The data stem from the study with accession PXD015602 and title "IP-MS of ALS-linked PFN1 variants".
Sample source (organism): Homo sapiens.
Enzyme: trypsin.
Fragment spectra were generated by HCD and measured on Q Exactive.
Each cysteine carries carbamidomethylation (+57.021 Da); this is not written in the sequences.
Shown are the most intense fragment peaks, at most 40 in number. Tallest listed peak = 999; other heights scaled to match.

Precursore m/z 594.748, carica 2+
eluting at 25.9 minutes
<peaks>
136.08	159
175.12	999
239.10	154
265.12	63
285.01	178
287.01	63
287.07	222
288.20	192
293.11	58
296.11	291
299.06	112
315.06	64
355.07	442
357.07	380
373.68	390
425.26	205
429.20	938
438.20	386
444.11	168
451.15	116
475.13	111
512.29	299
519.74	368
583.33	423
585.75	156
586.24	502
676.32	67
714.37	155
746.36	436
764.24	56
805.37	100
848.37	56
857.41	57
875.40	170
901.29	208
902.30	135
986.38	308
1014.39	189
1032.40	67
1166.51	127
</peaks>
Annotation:
y1	175.12
y2	288.20
y3	425.26
y4	512.29
y5	583.33
y6	714.37
b3	475.13
b6	764.24
b7	901.29
b7++	451.15
b8	1014.39
y7-NH3	848.37
a2	296.11
a8	986.38
p-H2O++	585.75
p-NH3++	586.24
imm. Y	136.08
Potential peptides:
1. CYEMASHLR plus a sodium ion in place of a proton (+21.982 Da), site not determined (fairly high)
Precursor neutral mass: 1187.481 Da